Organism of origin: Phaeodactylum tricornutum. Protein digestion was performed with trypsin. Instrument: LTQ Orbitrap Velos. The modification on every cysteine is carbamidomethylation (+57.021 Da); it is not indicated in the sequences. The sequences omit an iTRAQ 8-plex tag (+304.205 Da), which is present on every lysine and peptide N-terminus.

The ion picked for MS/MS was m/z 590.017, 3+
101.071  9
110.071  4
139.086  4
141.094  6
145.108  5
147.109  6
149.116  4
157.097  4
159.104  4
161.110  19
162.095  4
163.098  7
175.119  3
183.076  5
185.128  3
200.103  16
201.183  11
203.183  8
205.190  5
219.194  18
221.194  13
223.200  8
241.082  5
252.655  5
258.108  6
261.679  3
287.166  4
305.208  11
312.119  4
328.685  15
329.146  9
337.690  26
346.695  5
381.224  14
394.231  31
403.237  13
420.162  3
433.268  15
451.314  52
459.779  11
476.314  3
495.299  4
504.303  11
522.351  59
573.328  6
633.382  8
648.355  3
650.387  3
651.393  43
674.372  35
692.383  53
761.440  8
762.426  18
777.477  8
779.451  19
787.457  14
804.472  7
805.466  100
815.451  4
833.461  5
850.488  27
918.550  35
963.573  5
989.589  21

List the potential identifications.
* QASTLIAQEAK (0.99)

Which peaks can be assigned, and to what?
* 101.07 = immonium Q
* 185.13 = int IA
* 200.10 = int AQ
* 258.11 = int QE
* 261.68 = y2++
* 305.21 = intact tag
* 329.15 = int AQE
* 381.22 = y4-H2O++
* 433.27 = b1
* 451.31 = y1
* 476.31 = a2
* 504.30 = b2
* 522.35 = y2
* 573.33 = b3-H2O
* 633.38 = y3-H2O
* 651.39 = y3
* 674.37 = b4-H2O
* 692.38 = b4
* 761.44 = y4-H2O
* 762.43 = y4-NH3
* 777.48 = a5
* 779.45 = y4
* 787.46 = b5-H2O
* 805.47 = b5
* 833.46 = y5-NH3
* 850.49 = y5
* 918.55 = b6
* 963.57 = y6
* 989.59 = b7

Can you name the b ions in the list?
b1, b2, b4, b5, b6 and b7.

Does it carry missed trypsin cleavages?
No missed cleavages.

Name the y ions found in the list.
y1, y2, y3, y4, y5 and y6.

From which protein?
Small ribosomal subunit protein uS2c (rps2, A0T0E0), residues 75 to 85.